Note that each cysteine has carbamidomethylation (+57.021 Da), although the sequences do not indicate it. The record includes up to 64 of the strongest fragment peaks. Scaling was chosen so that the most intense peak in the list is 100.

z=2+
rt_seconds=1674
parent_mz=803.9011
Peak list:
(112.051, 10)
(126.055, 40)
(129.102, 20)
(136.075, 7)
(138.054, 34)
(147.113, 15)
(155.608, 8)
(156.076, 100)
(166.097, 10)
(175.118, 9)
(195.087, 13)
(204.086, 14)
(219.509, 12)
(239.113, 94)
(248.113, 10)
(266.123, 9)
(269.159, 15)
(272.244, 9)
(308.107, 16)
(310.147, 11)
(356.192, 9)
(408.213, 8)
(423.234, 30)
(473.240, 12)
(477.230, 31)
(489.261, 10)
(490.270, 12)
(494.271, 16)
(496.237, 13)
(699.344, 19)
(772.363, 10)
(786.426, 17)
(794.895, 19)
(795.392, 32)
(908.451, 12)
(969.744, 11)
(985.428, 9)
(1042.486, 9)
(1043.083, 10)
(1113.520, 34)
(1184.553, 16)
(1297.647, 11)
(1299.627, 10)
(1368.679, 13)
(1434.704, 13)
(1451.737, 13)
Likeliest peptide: HTALAANTQSQQSIH (0.99)
Molecular formula: C66H107N23O24
Mass error: +1.1 ppm
Share of listed intensity explained: 55%
Backbone bonds with an ion: 9 of 14
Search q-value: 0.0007
Stretches of unproven order: H1-T2, N7-Q9, S10-Q12
Peak labels: 156.08 -> y1; 239.11 -> b2; 269.16 -> y2; 310.15 -> b3; 356.19 -> y3; 423.23 -> b4; 494.27 -> b5; 699.34 -> y6; 794.90 -> precursor-18^2; 795.39 -> precursor-17^2; 908.45 -> b9; 1042.49 -> y9; 1113.52 -> y10; 1184.55 -> y11; 1297.65 -> y12; 1368.68 -> y13; 1434.70 -> b14-17; 1451.74 -> b14

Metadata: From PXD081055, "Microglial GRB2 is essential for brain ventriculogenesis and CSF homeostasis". Organism: Mus musculus. Recorded for this sample: material: whole brain; genotype: wild type (Grb2 fl/fl control). Proteins were cut into peptides with trypsin. Fragmentation: HCD; instrument: Q Exactive Plus.